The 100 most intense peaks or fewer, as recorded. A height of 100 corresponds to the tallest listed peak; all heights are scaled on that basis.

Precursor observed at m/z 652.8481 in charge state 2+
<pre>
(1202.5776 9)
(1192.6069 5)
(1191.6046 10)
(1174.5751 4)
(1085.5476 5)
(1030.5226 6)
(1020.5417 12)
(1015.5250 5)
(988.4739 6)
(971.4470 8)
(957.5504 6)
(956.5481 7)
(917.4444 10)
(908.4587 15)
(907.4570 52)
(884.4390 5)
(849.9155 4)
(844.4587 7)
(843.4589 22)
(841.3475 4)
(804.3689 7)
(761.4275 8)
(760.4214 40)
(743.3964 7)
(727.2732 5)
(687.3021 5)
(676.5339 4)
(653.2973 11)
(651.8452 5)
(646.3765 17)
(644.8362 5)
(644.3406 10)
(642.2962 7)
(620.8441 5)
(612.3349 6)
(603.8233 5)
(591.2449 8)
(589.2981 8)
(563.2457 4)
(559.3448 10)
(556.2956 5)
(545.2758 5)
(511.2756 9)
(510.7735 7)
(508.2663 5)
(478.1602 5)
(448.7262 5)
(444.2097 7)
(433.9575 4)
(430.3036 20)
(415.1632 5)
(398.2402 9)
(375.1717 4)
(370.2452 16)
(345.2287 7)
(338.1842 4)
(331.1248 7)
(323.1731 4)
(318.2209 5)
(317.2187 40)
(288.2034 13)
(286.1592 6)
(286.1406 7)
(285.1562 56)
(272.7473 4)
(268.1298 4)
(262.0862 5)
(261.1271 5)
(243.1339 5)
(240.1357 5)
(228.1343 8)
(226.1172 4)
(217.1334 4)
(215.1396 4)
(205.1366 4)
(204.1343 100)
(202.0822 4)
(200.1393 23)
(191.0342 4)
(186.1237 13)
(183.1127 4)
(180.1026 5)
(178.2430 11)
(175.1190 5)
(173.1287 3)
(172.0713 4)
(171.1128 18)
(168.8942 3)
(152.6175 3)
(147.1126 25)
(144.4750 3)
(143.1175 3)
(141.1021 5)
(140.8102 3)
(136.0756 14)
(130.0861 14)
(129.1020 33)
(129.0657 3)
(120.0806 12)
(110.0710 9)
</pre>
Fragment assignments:
- 129.1020: y1-H2O
- 130.0861: y1-NH3
- 143.1175: a2
- 147.1126: y1
- 171.1128: b2
- 172.0713: int. GN
- 186.1237: y2-H2O
- 200.1393: int. NL-CO
- 202.0822: int. NS
- 204.1343: y2
- 205.1366: y2 isotope
- 215.1396: int. EI-CO
- 228.1343: int. NL
- 243.1339: int. EI
- 261.1271: int. LM(+15.99)
- 262.0862: int. M(+15.99)N
- 268.1298: b3-NH3
- 285.1562: b3
- 286.1592: b3 isotope
- 317.2187: y3
- 318.2209: y3 isotope
- 331.1248: int. NSE
- 370.2452: a4
- 375.1717: int. NLM(+15.99)
- 398.2402: b4
- 430.3036: y4
- 444.2097: int. NSEI
- 478.1602: int. M(+15.99)NSE
- 510.7735: y9^2
- 511.2756: y9^2 isotope
- 545.2758: b5
- 559.3448: y5
- 642.2962: b6-NH3
- 644.3406: precursor-NH3^2
- 644.8362: precursor-NH3^2 isotope
- 646.3765: y6
- 743.3964: y7-NH3
- 760.4214: y7
- 761.4275: y7 isotope
- 843.4589: y8-CH4SO
- 844.4587: y8-CH4SO isotope
- 907.4570: y8
- 908.4587: y8 isotope
- 956.5481: y9-CH4SO
- 957.5504: y9-CH4SO isotope
- 971.4470: b9-NH3
- 988.4739: b9
- 1020.5417: y9
- 1174.5751: y11-NH3
- 1191.6046: y11
- 1192.6069: y11 isotope
Proposed peptide: LGNLM(+15.99)NSEIIGK
How sure: 0.99
Monoisotopic mass: 1303.6806 Da
Mass error: +0.8 ppm
Backbone bonds with an ion: 11 of 11
Species: Prevotella intermedia

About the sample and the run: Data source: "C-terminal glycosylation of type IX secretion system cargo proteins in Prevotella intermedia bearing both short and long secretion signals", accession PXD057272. The sample was prepared from Prevotella intermedia ATCC 25611 = DSM 20706. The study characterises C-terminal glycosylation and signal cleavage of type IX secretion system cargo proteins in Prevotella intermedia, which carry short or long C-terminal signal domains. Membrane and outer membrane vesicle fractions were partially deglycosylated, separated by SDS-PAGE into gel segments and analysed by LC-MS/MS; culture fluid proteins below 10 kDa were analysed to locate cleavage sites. The peptides come from proteins digested with trypsin. Spectrometer: Orbitrap Fusion Lumos.